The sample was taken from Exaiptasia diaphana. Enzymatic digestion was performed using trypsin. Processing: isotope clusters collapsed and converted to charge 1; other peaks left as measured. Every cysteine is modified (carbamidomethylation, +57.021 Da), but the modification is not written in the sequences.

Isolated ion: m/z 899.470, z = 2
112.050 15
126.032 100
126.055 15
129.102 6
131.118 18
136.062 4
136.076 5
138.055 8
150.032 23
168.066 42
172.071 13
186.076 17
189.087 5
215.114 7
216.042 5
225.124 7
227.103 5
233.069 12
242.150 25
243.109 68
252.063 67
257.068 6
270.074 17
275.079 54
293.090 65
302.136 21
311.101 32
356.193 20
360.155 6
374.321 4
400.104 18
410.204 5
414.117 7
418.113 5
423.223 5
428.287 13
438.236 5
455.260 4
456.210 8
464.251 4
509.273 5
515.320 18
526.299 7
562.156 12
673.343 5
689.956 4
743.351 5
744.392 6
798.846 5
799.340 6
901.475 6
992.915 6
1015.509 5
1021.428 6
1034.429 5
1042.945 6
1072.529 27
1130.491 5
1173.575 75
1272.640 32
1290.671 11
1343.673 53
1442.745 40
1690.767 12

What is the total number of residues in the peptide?
It contains 19 residues.

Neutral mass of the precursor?
M = (m/z − 1.00728) × 2 = 1796.925 Da.

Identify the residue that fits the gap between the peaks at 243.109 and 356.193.
Spacing 113.084 -> leucine or isoleucine (L/I), residue mass 113.084.

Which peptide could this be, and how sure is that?
NGAIVAVTGDGVNDSPALK (very strong, 99%)

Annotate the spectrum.
428.29,y_4
515.32,y_5
744.39,y_7
1015.51,y_10
1072.53,y_11
1173.58,y_12
1272.64,y_13
1343.67,y_14
1442.75,y_15
172.07,b_2
243.11,b_3
356.19,b_4
455.26,b_5
526.30,b_6
129.10,y_1-H2O
438.24,b_5-NH3
509.27,b_6-NH3
215.11,a_3
242.15,int. GAI

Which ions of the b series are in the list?
b2, b3, b4, b5 and b6.

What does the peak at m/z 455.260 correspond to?
Identity of m/z 455.260: b_5 - the first 5 residues (NGAIV), charge 1+.

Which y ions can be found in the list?
y4, y5, y7, y10, y11, y12, y13, y14 and y15.